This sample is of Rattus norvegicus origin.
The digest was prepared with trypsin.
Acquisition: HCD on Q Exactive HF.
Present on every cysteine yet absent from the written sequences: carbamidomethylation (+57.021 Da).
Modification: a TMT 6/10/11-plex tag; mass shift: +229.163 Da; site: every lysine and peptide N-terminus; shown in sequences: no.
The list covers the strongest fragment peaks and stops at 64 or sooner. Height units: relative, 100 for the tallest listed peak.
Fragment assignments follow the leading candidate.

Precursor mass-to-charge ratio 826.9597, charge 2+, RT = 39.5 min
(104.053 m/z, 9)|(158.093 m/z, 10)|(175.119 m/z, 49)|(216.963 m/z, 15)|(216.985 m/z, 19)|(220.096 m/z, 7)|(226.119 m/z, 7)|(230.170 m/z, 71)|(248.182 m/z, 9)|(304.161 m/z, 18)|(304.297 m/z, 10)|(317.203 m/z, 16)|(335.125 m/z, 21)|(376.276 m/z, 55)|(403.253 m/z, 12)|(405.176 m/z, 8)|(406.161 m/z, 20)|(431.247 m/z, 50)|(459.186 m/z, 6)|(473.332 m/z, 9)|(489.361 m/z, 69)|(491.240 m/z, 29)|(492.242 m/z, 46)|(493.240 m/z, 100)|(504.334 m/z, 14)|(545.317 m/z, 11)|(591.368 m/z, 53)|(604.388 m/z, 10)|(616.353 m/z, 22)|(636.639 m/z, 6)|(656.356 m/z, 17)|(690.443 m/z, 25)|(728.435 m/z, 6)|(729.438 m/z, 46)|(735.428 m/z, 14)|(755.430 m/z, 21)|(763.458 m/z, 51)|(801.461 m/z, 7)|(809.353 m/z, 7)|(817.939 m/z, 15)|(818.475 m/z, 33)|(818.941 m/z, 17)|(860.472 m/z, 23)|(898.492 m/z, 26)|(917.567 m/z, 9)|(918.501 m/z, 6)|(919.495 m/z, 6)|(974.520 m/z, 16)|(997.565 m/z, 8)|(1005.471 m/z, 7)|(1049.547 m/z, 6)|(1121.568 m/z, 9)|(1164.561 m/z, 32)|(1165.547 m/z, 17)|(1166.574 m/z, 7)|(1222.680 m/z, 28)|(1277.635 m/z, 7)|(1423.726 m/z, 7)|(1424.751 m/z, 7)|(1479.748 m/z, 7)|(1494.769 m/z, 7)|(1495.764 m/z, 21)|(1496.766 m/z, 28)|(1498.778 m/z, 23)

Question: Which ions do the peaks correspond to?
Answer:
376.276 y1 +K
489.361 y2 +I
604.388 y3 +D
735.428 y4 +M
898.492 y5 +Y
997.565 y6 +V
1222.680 y8 +PQ
317.203 b1 +S
431.247 b2 +N
656.356 b4 +PQ
755.430 b5 +V
918.501 b6 +Y
1049.547 b7 +M
1164.561 b8 +D
1277.635 b9 +I
403.253 a2
104.053 M immonium
230.170 whole tag

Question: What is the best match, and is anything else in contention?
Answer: SNPQVYMDIK
P(correct): 0.99
Close rivals: nothing close

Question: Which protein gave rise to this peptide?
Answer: peptidylprolyl isomerase (Ppie, A0ABK0L608), residues 138 to 147.

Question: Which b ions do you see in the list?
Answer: b1, b2, b4, b5, b6, b7, b8 and b9.